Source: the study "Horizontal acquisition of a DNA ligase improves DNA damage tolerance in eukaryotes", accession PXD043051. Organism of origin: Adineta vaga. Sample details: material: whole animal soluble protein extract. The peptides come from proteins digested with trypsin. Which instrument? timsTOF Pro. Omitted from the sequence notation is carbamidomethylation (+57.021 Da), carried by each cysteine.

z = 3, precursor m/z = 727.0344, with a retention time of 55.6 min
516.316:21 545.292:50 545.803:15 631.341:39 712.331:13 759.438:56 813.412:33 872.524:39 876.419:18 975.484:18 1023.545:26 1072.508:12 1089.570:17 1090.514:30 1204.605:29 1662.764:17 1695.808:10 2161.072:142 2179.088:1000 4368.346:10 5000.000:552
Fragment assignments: 2179.088: precursor, 759.438: y6, 545.292: y9 2+, 872.524: y7, 631.341: y5, 1090.514: b9, 516.316: y4, 1089.570: y9, 1072.508: b9-H2O
Possible identities:
#1 NISRDEFVEGCLKDDILR - good, 90%
Theoretical neutral mass: 2178.0739 Da
Bond coverage: 5 of 17
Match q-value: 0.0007
Residues the ladder does not order: N1-E9, G10-C11, D15-R18